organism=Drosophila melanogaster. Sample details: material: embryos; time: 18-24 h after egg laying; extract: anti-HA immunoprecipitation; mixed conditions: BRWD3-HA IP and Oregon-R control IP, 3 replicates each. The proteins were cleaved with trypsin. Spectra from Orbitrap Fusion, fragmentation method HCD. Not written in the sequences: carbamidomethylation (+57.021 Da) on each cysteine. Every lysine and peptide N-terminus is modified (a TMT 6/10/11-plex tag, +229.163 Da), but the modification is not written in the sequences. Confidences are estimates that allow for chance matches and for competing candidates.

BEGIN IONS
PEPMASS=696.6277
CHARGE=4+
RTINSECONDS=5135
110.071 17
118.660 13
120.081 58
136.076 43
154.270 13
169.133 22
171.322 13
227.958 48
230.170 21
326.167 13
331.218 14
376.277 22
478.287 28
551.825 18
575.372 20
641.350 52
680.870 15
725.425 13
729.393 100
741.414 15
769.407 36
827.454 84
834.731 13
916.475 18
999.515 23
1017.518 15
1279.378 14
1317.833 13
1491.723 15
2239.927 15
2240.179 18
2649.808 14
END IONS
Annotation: {"729.393": "y10++", "827.454": "y12++", "120.081": "F immonium", "641.350": "b3", "136.076": "Y immonium", "769.407": "b4", "478.287": "b2", "999.515": "b6-H2O", "376.277": "y1", "230.170": "intact tag", "575.372": "y3", "916.475": "b5", "551.825": "y7++", "741.414": "a4", "1017.518": "b6", "680.870": "y9++", "331.218": "b1"}
Matches:
1. TFYQFTLPVPEELREEAQK (0.99)
Mods: only the fixed ones
Chemical formula: C123[13C]8H201N27[15N]2O37
Mass error: -4.7 ppm
Neutral mass: 2782.482 Da